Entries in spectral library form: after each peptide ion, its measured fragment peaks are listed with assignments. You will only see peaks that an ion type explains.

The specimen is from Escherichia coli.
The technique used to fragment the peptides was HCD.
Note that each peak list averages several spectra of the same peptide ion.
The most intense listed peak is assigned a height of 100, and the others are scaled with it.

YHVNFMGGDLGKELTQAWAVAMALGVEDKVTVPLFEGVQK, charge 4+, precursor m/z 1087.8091
peak_mz = 301.132, int = 98, assignment = b2
peak_mz = 357.193, int = 8, assignment = internal WAV
peak_mz = 399.227, int = 8, assignment = internal LGVE
peak_mz = 400.201, int = 48, assignment = b3
peak_mz = 431.265, int = 19, assignment = y4
peak_mz = 514.245, int = 14, assignment = b4
peak_mz = 560.310, int = 10, assignment = y5
peak_mz = 633.319, int = 6, assignment = a5
peak_mz = 661.314, int = 19, assignment = b5
peak_mz = 672.903, int = 6, assignment = y12++
peak_mz = 707.375, int = 12, assignment = y6
peak_mz = 724.840, int = 11, assignment = b13++
peak_mz = 792.354, int = 19, assignment = b6
peak_mz = 831.906, int = 6, assignment = b15++
peak_mz = 872.983, int = 8, assignment = y16++
peak_mz = 873.488, int = 9, assignment = y16++ iso1
peak_mz = 887.435, int = 6, assignment = b16-NH3++
peak_mz = 895.937, int = 9, assignment = b16++
peak_mz = 917.516, int = 100, assignment = y8
peak_mz = 931.463, int = 22, assignment = b17++
peak_mz = 1016.591, int = 15, assignment = y9
peak_mz = 1021.421, int = 17, assignment = b9
peak_mz = 1024.496, int = 12, assignment = b18++
peak_mz = 1030.566, int = 12, assignment = y19++
peak_mz = 1060.017, int = 18, assignment = b19++
peak_mz = 1066.083, int = 18, assignment = y20++
peak_mz = 1083.556, int = 8, assignment = parent-NH3++++
peak_mz = 1083.813, int = 10, assignment = parent-NH3++++ iso1
peak_mz = 1109.554, int = 13, assignment = b20++
peak_mz = 1115.620, int = 21, assignment = y21++
peak_mz = 1117.637, int = 38, assignment = y10
peak_mz = 1134.513, int = 17, assignment = b10
peak_mz = 1151.146, int = 24, assignment = y22++
peak_mz = 1191.538, int = 11, assignment = b11
peak_mz = 1216.701, int = 23, assignment = y11
peak_mz = 1244.184, int = 28, assignment = y23++
peak_mz = 1279.686, int = 27, assignment = y24++
peak_mz = 1317.020, int = 12, assignment = y37+++
peak_mz = 1343.731, int = 11, assignment = y25++
peak_mz = 1350.043, int = 13, assignment = y38+++
peak_mz = 1459.825, int = 10, assignment = y13
peak_mz = 1561.763, int = 8, assignment = b14
peak_mz = 1588.871, int = 15, assignment = y14
peak_mz = 1744.962, int = 17, assignment = y16
Estimated confidence: 99%